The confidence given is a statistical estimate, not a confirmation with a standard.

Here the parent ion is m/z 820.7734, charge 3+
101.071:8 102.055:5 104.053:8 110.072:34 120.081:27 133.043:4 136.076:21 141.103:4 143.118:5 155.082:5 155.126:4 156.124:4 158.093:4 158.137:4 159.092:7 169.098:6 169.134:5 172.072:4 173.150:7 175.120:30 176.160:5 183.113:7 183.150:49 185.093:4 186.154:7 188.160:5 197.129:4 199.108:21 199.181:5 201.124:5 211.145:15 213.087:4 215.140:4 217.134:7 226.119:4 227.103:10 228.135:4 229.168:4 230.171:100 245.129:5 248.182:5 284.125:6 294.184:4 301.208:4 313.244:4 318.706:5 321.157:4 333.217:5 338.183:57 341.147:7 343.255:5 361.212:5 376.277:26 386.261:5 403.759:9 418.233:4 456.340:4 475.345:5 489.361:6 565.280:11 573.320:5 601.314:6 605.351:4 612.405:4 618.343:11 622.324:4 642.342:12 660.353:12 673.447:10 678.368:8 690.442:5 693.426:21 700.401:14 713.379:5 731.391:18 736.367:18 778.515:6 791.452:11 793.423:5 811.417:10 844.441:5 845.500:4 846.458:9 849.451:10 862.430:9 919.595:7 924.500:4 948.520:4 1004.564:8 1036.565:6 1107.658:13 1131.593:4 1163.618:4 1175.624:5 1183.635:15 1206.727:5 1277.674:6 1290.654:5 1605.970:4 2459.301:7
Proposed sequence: [+229.1629]-MGFGNLVTLDFPK[+229.1629]EDYR
Certainty: 99%
Modifications: a TMT 6/10/11-plex tag on the N-terminus and a TMT 6/10/11-plex tag on K13 | Molecular formula: C107[13C]8H176N24[15N]2O31S | Theoretical neutral mass: 2459.2925 Da | Error: +2.4 ppm | Intensity explained: 35% | Source protein: Serine/threonine-protein kinase TAO3 (TAOK3, Q9H2K8) | Residues: 882-898 | Taxon: Homo sapiens
Fragment annotation: 175.120 -> y1; 338.183 -> y2; 1036.565 -> y6; 1183.635 -> y7; 361.212 -> b1; 418.233 -> b2; 622.324 -> b4; 736.367 -> b5; 849.451 -> b6; 948.520 -> b7; 1277.674 -> b10; 1004.564 -> b14 2+; 158.093 -> y1-NH3; 321.157 -> y2-NH3; 333.217 -> a1; 102.055 -> Imm-E; 104.053 -> Imm-M; 120.081 -> Imm-F; 136.076 -> Imm-Y; 230.171 -> intact tag

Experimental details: The biological source of the sample is Homo sapiens. Conditions of this sample: strain: iPSC line with NKX2-1 GFP and SFTPC tdTomato reporters; material: iPSC-derived alveolar epithelial type 2 cells; genotype: doxycycline-inducible KRAS G12D in AAVS1; extract: whole proteome; tmt mix: doxycycline vs vehicle. The proteins were cleaved with trypsin. Spectra were acquired on Q Exactive HF-X. Processing: isotope clusters collapsed and converted to charge 1; other peaks left as measured.